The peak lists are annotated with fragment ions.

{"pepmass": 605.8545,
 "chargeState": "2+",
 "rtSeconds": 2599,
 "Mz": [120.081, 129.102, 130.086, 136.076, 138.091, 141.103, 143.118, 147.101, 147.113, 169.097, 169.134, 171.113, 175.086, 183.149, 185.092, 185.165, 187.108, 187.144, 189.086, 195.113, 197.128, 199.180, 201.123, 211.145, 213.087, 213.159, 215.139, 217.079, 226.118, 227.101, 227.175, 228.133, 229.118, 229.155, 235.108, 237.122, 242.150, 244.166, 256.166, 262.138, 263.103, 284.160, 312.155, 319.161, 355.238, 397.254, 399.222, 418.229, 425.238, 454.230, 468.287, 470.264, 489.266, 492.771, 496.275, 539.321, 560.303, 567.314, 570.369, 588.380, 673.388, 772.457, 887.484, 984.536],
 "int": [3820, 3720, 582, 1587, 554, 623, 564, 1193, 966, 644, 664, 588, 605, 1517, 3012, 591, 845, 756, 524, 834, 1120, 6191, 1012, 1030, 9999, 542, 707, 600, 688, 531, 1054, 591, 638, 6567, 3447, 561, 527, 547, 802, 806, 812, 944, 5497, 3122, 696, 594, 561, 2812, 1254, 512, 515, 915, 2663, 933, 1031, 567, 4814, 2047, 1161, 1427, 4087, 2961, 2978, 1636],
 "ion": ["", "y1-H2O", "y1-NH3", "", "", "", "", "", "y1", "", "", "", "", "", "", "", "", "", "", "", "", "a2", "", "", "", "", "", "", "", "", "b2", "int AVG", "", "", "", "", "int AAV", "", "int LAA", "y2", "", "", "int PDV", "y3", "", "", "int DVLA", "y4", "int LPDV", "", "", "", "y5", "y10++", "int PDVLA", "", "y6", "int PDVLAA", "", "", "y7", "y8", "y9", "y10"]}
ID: LLPDVLAAVGDK
Estimated confidence: 99%
Elemental formula: C55H95N13O17
Theoretical neutral mass: 1209.6969 Da
Precursor error: -2.0 ppm
Bonds covered: 10 of 11
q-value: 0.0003
Measured neutral mass: 1209.694 Da
Peptide ends: one end was not made by the enzyme

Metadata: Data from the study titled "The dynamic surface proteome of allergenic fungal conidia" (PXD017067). The digest was prepared with trypsin. MS used: Q Exactive.